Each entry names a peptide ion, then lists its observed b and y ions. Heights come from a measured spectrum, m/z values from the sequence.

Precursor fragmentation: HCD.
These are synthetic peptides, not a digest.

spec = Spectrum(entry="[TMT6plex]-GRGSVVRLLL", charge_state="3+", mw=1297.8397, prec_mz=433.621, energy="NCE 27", mz_array=[132.102, 613.440, 222.150, 245.186, 343.711, 393.245, 514.371, 250.661, 712.508, 799.540, 856.561, 294.177, 506.835], intensity_array=[100, 100, 89, 44, 39, 39, 39, 33, 33, 28, 28, 17, 11], annotation=["y1", "y5", "b2²⁺", "y2", "b5²⁺", "b6²⁺", "y4", "b3²⁺", "y6", "y7", "y8", "b4²⁺", "y9²⁺"])

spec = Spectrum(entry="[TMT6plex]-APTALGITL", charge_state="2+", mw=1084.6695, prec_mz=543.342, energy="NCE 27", mz_array=[740.450, 233.150, 853.534, 683.429, 570.345, 132.102, 301.207], intensity_array=[100, 84, 71, 26, 23, 8, 6], annotation=["b6", "y2", "b7", "b5", "b4", "y1", "b1"])

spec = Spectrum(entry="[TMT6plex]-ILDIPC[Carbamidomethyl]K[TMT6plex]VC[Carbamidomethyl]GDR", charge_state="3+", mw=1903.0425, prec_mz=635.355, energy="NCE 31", mz_array=[667.350, 571.365, 175.119, 865.473, 610.807, 343.254, 684.449, 781.405, 699.433, 724.863, 456.338, 649.899, 1220.608, 779.448, 347.167, 482.266, 507.198, 606.266, 807.959], intensity_array=[100, 79, 49, 47, 20, 18, 18, 17, 10, 8, 6, 6, 6, 5, 3, 3, 3, 3, 3], annotation=["y9²⁺", "b3", "y1", "b11²⁺", "y8²⁺", "b1", "b4", "y11²⁺", "b8²⁺", "y10²⁺", "b2", "b7²⁺", "y8", "b9²⁺", "y3", "y6²⁺", "y4", "y5", "b10²⁺"])

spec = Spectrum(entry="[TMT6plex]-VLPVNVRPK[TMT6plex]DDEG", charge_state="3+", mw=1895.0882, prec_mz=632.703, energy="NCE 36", mz_array=[442.323, 329.239, 727.894, 784.436, 889.446, 638.444, 504.332, 752.487, 1454.780, 445.227, 851.555, 523.277, 572.812, 629.833], intensity_array=[100, 75, 70, 70, 62, 32, 28, 28, 11, 8, 8, 4, 4, 4], annotation=["b2", "b1", "y11²⁺", "y12²⁺", "y6", "b4", "b7²⁺", "b5", "y11", "y6²⁺", "b6", "y7²⁺", "y8²⁺", "y9²⁺"])

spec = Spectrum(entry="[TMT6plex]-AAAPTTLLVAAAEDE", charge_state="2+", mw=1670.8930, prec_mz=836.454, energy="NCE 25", mz_array=[1067.666, 968.598, 855.514, 1138.703, 605.241, 263.087, 463.167, 443.282, 641.382, 1209.740, 534.204, 392.130, 742.430, 704.310, 148.060, 1280.778, 372.244], intensity_array=[100, 76, 59, 59, 53, 41, 41, 35, 35, 35, 29, 24, 24, 18, 12, 12, 6], annotation=["b9", "b8", "b7", "b10", "y6", "y2", "y4", "b3", "b5", "b11", "y5", "y3", "b6", "y7", "y1", "b12", "b2"])

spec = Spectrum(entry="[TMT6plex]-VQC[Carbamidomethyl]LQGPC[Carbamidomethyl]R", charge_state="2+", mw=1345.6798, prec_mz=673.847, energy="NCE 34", mz_array=[329.239, 175.119, 457.297, 489.224, 617.328, 730.412, 858.471, 1018.456, 915.492], intensity_array=[100, 40, 40, 40, 40, 40, 40, 40, 20], annotation=["b1", "y1", "b2", "y4", "b3", "b4", "b5", "y8", "b6"])

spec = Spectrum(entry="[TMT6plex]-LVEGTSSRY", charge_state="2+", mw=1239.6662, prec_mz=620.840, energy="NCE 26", mz_array=[898.427, 530.303, 670.315, 571.365, 343.254, 799.358, 442.323, 729.434, 816.466, 903.498, 182.081, 628.387], intensity_array=[100, 88, 72, 58, 49, 49, 35, 27, 26, 17, 13, 8], annotation=["y8", "b8²⁺", "y6", "b3", "b1", "y7", "b2", "b5", "b6", "b7", "y1", "b4"])

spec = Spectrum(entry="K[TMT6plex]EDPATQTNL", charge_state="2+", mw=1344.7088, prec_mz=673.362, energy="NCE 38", mz_array=[602.335, 770.425, 487.308, 436.240, 871.472, 246.145, 385.716, 999.531, 347.193, 500.269, 550.793, 699.387, 132.102, 1100.578], intensity_array=[100, 29, 16, 12, 10, 7, 6, 6, 5, 4, 3, 3, 1, 1], annotation=["b3", "b5", "b2", "b6²⁺", "b6", "y2", "b5²⁺", "b7", "y3", "b7²⁺", "b8²⁺", "b4", "y1", "b8"])

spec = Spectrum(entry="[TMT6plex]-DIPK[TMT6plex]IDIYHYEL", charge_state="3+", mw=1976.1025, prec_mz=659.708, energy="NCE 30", mz_array=[708.929, 570.855, 627.397, 777.458, 561.267, 345.197, 424.208, 456.800, 458.281, 513.342, 261.145, 724.330, 837.414], intensity_array=[100, 55, 45, 23, 8, 6, 5, 4, 4, 3, 2, 1, 1], annotation=["b8²⁺", "b6²⁺", "b7²⁺", "b9²⁺", "y4", "b1", "y3", "b4²⁺", "b2", "b5²⁺", "y2", "y5", "y6"])

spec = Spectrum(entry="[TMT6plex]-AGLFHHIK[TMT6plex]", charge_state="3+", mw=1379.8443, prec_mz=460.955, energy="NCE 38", mz_array=[489.360, 376.276, 471.313, 618.381, 313.713, 755.440, 358.229, 626.419, 120.081, 301.207, 382.242, 378.224, 446.753, 763.478], intensity_array=[100, 97, 82, 77, 40, 30, 28, 27, 10, 7, 5, 4, 4, 3], annotation=["y2", "y1", "b3", "b4", "y3²⁺", "b5", "b2", "y3", "immonium F", "b1", "y4²⁺", "b5²⁺", "b6²⁺", "y4"])

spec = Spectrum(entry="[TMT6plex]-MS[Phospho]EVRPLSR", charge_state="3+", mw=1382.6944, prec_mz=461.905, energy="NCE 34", mz_array=[364.232, 472.288, 175.119, 236.648, 428.754, 314.698, 361.211, 262.151, 375.235, 456.714], intensity_array=[100, 35, 10, 6, 4, 3, 3, 2, 2, 2], annotation=["y6²⁺", "y4", "y1", "y4²⁺", "y7²⁺", "y5²⁺", "b1", "y2", "y3", "b5²⁺"])